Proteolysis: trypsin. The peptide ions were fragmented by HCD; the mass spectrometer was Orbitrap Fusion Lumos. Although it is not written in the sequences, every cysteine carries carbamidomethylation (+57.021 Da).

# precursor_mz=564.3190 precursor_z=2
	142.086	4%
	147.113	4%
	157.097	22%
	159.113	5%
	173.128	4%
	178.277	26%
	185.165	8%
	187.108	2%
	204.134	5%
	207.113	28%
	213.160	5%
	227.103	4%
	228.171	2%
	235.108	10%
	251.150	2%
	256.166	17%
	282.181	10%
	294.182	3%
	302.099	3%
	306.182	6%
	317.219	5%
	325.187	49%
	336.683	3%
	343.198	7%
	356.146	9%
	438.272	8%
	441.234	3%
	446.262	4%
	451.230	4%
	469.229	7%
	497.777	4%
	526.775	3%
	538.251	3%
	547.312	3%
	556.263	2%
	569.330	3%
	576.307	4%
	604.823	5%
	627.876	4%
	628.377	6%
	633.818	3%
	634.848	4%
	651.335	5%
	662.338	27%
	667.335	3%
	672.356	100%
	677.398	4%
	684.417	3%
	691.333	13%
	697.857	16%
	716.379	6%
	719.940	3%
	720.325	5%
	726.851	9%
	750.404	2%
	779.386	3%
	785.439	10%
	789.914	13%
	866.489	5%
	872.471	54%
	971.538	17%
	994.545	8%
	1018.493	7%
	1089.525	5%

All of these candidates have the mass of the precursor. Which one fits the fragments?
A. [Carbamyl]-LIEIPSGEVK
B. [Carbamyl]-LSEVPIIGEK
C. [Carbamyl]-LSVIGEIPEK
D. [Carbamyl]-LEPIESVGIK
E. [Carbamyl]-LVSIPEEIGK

Choose E, [Carbamyl]-LVSIPEEIGK. Compare the matched b and y ions: 3 for A, 4 for B, 7 for C, 4 for D and 12 for E.

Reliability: high
Assigned peaks: 147.113 y1 | 204.134 y2 | 317.219 y3 | 446.262 y4 | 672.356 y6 | 336.683 y6^2 | 785.439 y7 | 872.471 y8 | 971.538 y9 | 157.097 b1 | 256.166 b2 | 343.198 b3 | 187.108 y2-NH3 | 325.187 b3-H2O | 438.272 b4-H2O | 228.171 a2 | 227.103 internal PE | 356.146 internal PEE | 469.229 internal IPEE